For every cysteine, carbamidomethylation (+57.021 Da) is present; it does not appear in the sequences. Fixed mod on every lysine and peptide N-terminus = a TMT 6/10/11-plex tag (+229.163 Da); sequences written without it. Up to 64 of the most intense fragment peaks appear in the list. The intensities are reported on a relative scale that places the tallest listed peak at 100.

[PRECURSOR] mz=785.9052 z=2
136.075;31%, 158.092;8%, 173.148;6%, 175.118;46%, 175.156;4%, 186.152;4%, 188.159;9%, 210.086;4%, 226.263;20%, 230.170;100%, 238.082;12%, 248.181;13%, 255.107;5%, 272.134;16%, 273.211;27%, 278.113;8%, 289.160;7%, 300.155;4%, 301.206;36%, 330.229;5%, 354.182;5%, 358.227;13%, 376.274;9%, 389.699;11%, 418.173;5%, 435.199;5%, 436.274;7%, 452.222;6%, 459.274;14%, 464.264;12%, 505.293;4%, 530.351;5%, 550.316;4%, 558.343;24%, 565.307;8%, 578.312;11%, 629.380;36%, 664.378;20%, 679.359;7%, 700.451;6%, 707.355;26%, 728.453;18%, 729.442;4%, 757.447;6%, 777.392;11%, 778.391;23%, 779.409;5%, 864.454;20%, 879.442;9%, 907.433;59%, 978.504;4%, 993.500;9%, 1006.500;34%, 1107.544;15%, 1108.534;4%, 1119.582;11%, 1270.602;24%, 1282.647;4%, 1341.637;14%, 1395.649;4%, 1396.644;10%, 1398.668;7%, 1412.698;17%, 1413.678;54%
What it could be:
  AYNEAEVLYNR: 0.99
Theoretical neutral mass: 1569.7990 Da
Precursor mass error: -2.0 ppm
Bond coverage: 10 of 10
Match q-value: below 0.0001
Taxon: Homo sapiens
Neutral mass: 1569.796 Da
Order taken from the database: none
Assignments: immonium Y 136.075 | y1-NH3+ 158.092 | y1+ 175.118 | intact tag 230.170 | y2-NH3+ 272.134 | a1+ 273.211 | int. YN 278.113 | y2+ 289.160 | int. AEV 300.155 | b1+ 301.206 | y3-NH3+ 435.199 | a2+ 436.274 | y3+ 452.222 | a3+ 550.316 | y4+ 565.307 | b3+ 578.312 | y5+ 664.378 | a4+ 679.359 | b4+ 707.355 | precursor-NH3++ 777.392 | b5+ 778.391 | y7+ 864.454 | a6+ 879.442 | b6+ 907.433 | a7+ 978.504 | y8+ 993.500 | b7+ 1006.500 | y9+ 1107.544 | b8+ 1119.582 | y10+ 1270.602 | b9+ 1282.647

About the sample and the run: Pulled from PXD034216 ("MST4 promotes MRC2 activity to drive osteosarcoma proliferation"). Organism of origin: Homo sapiens. Conditions of this sample: strain: SaOS-2; material: osteosarcoma cells; tmt mix: MST4 overexpression and empty vector control, three replicates each. Protease used: trypsin. The instrument was Orbitrap Fusion, and the fragmentation method was HCD.